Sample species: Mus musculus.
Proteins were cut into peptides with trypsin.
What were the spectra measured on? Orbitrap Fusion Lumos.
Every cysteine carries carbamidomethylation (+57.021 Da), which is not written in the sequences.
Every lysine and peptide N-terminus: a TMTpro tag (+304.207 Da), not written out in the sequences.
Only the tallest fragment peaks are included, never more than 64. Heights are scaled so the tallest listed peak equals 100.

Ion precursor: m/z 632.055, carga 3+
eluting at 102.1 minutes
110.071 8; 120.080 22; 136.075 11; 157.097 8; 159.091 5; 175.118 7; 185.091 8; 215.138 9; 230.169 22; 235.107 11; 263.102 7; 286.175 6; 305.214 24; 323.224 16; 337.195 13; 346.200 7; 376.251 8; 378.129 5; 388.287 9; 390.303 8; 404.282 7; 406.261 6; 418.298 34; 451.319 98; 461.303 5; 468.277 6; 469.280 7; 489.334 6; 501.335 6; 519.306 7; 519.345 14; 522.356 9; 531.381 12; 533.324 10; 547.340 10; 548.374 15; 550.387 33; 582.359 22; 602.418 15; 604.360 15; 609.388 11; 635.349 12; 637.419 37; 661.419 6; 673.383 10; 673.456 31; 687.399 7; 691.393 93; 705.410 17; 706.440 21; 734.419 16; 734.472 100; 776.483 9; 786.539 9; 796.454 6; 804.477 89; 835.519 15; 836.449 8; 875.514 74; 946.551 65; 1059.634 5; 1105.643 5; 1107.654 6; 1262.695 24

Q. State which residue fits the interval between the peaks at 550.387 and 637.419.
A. Observed 87.032, residue mass 87.032, matched to serine (S).

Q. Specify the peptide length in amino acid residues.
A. It contains 13 residues.

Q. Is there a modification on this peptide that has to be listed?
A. No modification to report.

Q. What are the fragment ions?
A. PS-CO internal 157.097, PS internal 185.091, LT internal 215.138, ALT internal 286.175, intact tag 305.214, a1 390.303, b1 418.298, y1 451.319, a2 519.345, b2 547.340, y2 550.387, y3 637.419, b4-H2O 673.383, b4 691.393, y4 734.472, a5 776.483, b5 804.477, y5 835.519, b6 875.514, b7 946.551, b8 1059.634

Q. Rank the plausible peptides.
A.
#1 LESGLAALTPSVK: very strong

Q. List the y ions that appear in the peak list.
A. y1, y2, y3, y4 and y5.

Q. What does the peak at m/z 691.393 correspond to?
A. The annotation at m/z 691.393 is b4, which stands for the first 4 residues (LESG), charge 1+.

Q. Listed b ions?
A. b1, b2, b4, b5, b6, b7 and b8.

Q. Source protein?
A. Rho guanine nucleotide exchange factor 40 (Arhgef40, Q3UPH7), residues 1177 to 1189.